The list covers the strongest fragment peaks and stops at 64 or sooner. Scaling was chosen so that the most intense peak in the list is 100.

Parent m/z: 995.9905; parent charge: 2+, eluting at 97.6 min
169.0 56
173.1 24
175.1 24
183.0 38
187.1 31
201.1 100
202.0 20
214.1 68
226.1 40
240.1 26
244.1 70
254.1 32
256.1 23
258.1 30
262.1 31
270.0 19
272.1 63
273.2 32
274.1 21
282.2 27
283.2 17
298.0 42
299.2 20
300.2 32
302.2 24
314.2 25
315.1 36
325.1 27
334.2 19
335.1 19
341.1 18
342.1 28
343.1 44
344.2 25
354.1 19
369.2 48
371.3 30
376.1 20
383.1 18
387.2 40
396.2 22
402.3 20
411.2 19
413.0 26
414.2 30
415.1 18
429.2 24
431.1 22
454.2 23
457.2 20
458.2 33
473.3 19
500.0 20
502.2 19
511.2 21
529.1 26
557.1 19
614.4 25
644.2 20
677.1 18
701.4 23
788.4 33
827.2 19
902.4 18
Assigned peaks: b3 at 214.1 | y2-H2O at 226.1 | y2 at 244.1 | y3 at 315.1 | b4-H2O at 325.1 | b4 at 343.1 | b5-H2O at 396.2 | y4-H2O at 411.2 | b5 at 414.2 | y4 at 429.2 | b6-H2O at 511.2 | b6 at 529.1 | y6 at 614.4 | b7 at 644.2 | y7 at 701.4 | y8 at 788.4
Best match: AAAEADDIFGELSSGKNAPK
Estimated probability: 99%
Could also be: none
Monoisotopic mass: 1989.9643 Da
Error: +1.1 ppm
Bonds covered: 11 of 19
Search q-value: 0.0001
Protein: Tol-Pal system protein TolA (tolA, P19934)
Position in protein: 290-309
Residues the ladder does not order: I8-L12, G15-K16, P19-K20

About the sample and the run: organism=Escherichia coli. Sample details: material: cells. The digestion used trypsin. Instrument used: Orbitrap Fusion Lumos. The fragment scans are low resolution (about ±0.5 m/z).